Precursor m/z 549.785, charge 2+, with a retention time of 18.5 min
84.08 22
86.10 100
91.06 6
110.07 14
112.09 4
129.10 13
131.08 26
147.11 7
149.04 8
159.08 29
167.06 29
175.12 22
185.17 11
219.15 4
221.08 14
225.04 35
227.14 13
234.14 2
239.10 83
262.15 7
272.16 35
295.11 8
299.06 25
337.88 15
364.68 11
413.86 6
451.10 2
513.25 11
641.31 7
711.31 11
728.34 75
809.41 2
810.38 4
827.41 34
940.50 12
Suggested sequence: SALVSQNHSR (99%)
Monoisotopic mass: 1097.5578 Da | Share of listed intensity explained: 57% | Bonds covered: 7 of 9 | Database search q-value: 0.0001
Ions assigned: 86.10 = Imm-L/I; 728.34 = y6; 272.16 = b3; 827.41 = y7; 159.08 = b2; 131.08 = a2; 175.12 = y1; 110.07 = Imm-H; 940.50 = y8; 711.31 = y6-NH3; 513.25 = y4; 364.68 = y6 2+; 641.31 = y5; 262.15 = y2; 112.09 = Imm-R-NH3; 810.38 = y7-NH3; 809.41 = y7-H2O

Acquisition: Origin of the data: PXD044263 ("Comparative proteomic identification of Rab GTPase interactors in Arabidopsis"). The sample was sourced from Arabidopsis thaliana. Sample conditions: strain: Col-0; material: roots; treatment: naphthyl acetic acid; dose: 5 µM; time: 3 days after treatment (17 days growth); medium: 0.3x Murashige and Skoog, 1% sucrose, liquid; extract: anti-GFP co-immunoprecipitation of crosslinked microsomes. The protease used was trypsin. Which instrument? Q Exactive.